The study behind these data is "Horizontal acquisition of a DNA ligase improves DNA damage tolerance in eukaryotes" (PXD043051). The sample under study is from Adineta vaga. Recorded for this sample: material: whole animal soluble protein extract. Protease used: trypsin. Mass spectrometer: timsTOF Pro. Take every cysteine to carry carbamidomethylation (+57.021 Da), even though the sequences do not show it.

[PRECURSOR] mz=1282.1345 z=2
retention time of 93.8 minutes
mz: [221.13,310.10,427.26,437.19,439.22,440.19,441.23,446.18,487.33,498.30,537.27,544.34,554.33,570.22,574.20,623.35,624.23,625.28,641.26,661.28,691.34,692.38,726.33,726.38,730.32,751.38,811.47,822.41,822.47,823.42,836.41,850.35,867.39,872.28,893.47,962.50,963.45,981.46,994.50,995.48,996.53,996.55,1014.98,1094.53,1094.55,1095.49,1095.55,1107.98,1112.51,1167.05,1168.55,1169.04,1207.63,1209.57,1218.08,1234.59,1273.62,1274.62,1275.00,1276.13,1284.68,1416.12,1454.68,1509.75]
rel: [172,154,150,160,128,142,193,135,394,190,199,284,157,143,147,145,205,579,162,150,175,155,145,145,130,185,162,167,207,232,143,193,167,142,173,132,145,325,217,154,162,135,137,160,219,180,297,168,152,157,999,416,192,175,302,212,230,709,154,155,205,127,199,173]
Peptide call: KVPDNPNSELIDFLNELGEYEK
ID confidence: 0.90
Next best: none
Mods: none; Formula: C114H175N27O40; Monoisotopic mass: 2562.2490 Da; Share of listed intensity explained: 29%; Cleavages seen: 8 of 21; Stretches of unproven order: P3-E9, D12-F13, L14-L17, G18-E19, Y20-K22
Peak annotations: y(3) 439.22 | y(5) 625.28 | y(9) 1094.53 | y(20)(2+) 1168.55 | y(21)(2+) 1218.08 | b(9) 981.46 | b(10) 1094.55 | b(11) 1207.63 | y(21)-NH3(2+) 1209.57 | b(5)-NH3 537.27 | b(9)-H2O 963.45 | p-NH3(2+) 1273.62 | b(10) M+1 1095.55